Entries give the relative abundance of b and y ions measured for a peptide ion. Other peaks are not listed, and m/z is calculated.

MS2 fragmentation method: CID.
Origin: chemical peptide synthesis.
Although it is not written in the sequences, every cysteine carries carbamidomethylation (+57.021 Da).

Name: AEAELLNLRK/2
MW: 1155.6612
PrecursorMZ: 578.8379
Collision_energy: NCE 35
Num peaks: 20
201.0870 21 b2
272.1241 10 b3
303.2139 6 y2
378.7581 9 y6^2
401.1667 10 b4
416.2980 10 y3
443.2794 12 y7^2
478.7980 100 y8^2
505.7851 2 b9^2
514.2507 17 b5
530.3409 40 y4
543.3193 15 y9^2
627.3348 5 b6
643.4250 50 y5
741.3777 1 b7
756.5090 39 y6
854.4618 1 b8
885.5516 13 y7
956.5887 20 y8
1010.5629 10 b9

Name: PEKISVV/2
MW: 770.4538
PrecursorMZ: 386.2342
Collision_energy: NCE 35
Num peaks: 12
118.0863 18 y1
217.1547 14 y2
227.1026 30 b2
304.1867 3 y3
327.6947 100 b6^2
355.1976 30 b3
417.2708 3 y4
468.2816 32 b4
545.3657 67 y5
555.3137 15 b5
654.3821 65 b6
674.4083 45 y6

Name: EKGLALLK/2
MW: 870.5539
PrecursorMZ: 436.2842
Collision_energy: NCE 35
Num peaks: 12
147.1128 11 y1
222.6627 13 y4^2
258.1448 2 b2
260.1969 14 y2
363.2314 3 b7^2
371.7629 31 y7^2
373.2809 12 y3
444.3181 24 y4
557.4021 5 y5
612.3715 2 b6
614.4236 100 y6
725.4556 7 b7

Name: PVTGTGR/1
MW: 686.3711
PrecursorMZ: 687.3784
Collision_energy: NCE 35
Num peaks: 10
197.1284 25 b2
232.1404 18 y2
298.1761 51 b3
333.1881 30 y3
355.1976 44 b4
390.2096 30 y4
456.2453 85 b5
491.2572 100 y5
513.2667 57 b6
590.3256 61 y6

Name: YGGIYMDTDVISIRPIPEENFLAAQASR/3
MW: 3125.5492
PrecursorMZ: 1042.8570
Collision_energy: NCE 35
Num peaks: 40
391.1976 3 b4
532.2838 2 y5
554.2609 2 b5
603.3209 3 y6
666.8307 8 y12^2
685.3014 5 b6
716.4050 3 y7
771.8992 5 y14^2
792.8900 5 b14^2
800.3284 3 b7
849.9497 49 y15^2
863.4734 2 y8
897.9584 3 b16^2
901.3760 2 b8
906.4918 13 y16^2
946.4847 5 b17^2
950.0078 60 y17^2
977.5163 7 y9
1006.5498 27 y18^2
1011.0060 7 b18^2
1016.4030 9 b9
1056.0840 9 y19^2
1106.5588 9 y10
1113.5975 3 y20^2
1115.4714 8 b10
1132.5488 1 b20^2
1164.1213 22 y21^2
1206.0830 2 b21^2
1221.6348 47 y22^2
1228.5554 5 b11
1235.6014 2 y11
1287.1550 58 y23^2
1332.6543 8 y12
1333.6622 6 b24^2
1368.6868 100 y24^2
1428.6715 3 b13
1453.7395 6 y26^2
1482.2502 2 y27^2
1542.7911 5 y14
1794.9094 2 b16

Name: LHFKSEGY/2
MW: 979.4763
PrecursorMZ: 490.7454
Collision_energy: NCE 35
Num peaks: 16
182.0812 12 y1
239.1026 4 y2
251.1503 58 b2
307.1765 1 b5^2
368.1452 2 y3
371.6978 3 b6^2
398.2187 20 b3
400.2085 7 b7^2
434.2034 78 y7^2
455.1772 7 y4
526.3137 2 b4
583.2722 10 y5
730.3406 100 y6
742.3882 4 b6
799.4097 10 b7
867.3995 2 y7

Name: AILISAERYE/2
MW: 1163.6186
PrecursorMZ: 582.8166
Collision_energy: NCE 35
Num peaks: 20
185.1284 8 b2
298.2125 38 b3
311.1237 19 y2
411.2966 27 b4
427.7584 8 b8^2
434.2140 2 y7^2
467.2249 14 y3
490.7560 30 y8^2
498.3286 18 b5
509.2900 10 b9^2
547.2980 3 y9^2
569.3657 12 b6
596.2675 26 y4
667.3046 30 y5
698.4083 8 b7
754.3366 100 y6
854.5094 41 b8
867.4207 39 y7
980.5048 25 y8
1017.5728 26 b9

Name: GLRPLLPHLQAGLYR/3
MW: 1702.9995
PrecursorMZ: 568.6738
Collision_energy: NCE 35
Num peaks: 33
175.1190 4 y1
325.7210 6 b6^2
327.2139 9 b3
338.1823 4 y2
374.2474 31 b7^2
410.7374 6 y7^2
424.2667 2 b4
442.7769 95 b8^2
451.2664 11 y3
479.2669 8 y8^2
499.3189 55 b9^2
508.2878 46 y4
527.7933 31 y9^2
537.3508 10 b5
563.3482 11 b10^2
579.3250 53 y5
584.3353 5 y10^2
598.8668 25 b11^2
627.3775 11 b12^2
640.8773 2 y11^2
650.4348 96 b6
683.9195 14 b13^2
689.4037 34 y12^2
707.3835 100 y6
747.4875 12 b7
765.4512 12 b14^2
767.4543 4 y13^2
820.4676 79 y7
823.9963 1 y14^2
884.5465 24 b8
957.5265 10 y8
997.6306 1 b9
1054.5792 7 y9

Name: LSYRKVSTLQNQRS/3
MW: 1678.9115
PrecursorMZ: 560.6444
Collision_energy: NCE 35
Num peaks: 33
201.1234 4 b2
252.6299 2 y4^2
262.1510 4 y2
316.6592 4 y5^2
364.1867 3 b3
373.2012 9 y6^2
374.2292 27 b6^2
390.2096 14 y3
417.7452 8 b7^2
423.7250 7 y7^2
467.2411 2 y8^2
468.2691 20 b8^2
504.2525 76 y4
516.7753 13 y9^2
520.2878 22 b4
524.8111 15 b9^2
580.8228 5 y10^2
588.8404 16 b10^2
632.3110 100 y5
645.8619 5 b11^2
648.3828 11 b5
658.8733 5 y11^2
709.8912 5 b12^2
740.4050 34 y12^2
745.3951 33 y6
747.4512 22 b6
783.9210 53 y13^2
787.9417 5 b13^2
834.4832 7 b7
846.4428 11 y7
933.4749 16 y8
935.5309 13 b8
1048.6150 5 b9

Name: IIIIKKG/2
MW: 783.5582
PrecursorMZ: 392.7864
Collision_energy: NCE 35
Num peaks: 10
204.1343 3 y2
227.1754 29 b2
279.7023 7 y5^2
332.2292 4 y3
336.2444 7 y6^2
340.2595 5 b3
355.2704 3 b6^2
445.3133 14 y4
558.3973 100 y5
671.4814 5 y6

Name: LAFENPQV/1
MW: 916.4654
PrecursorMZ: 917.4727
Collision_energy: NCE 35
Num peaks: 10
332.1969 2 b3
343.1976 100 y3
457.2405 33 y4
461.2395 5 b4
575.2824 80 b5
586.2831 4 y5
672.3351 23 b6
733.3515 30 y6
800.3937 58 b7
804.3887 2 y7

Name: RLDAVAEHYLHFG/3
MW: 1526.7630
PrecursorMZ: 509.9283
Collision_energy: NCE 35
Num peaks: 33
223.1077 25 y2
228.6319 5 b4^2
270.1924 4 b2
278.1661 3 b5^2
313.6847 2 b6^2
318.6606 2 y5^2
360.1666 12 y3
378.2060 2 b7^2
385.2194 12 b3
387.1901 34 y6^2
446.7354 37 b8^2
451.7114 10 y7^2
456.2565 10 b4
473.2507 51 y4
487.2299 34 y8^2
528.2671 40 b9^2
536.7642 4 y9^2
555.3250 18 b5
572.2827 13 y10^2
584.8091 57 b10^2
626.3621 25 b6
629.7962 3 y11^2
636.3140 23 y5
653.3386 100 b11^2
686.3383 3 y12^2
726.8727 9 b12^2
755.4046 33 b7
773.3729 16 y6
892.4636 4 b8
902.4155 3 y7
973.4526 4 y8
1055.5269 3 b9
1168.6110 12 b10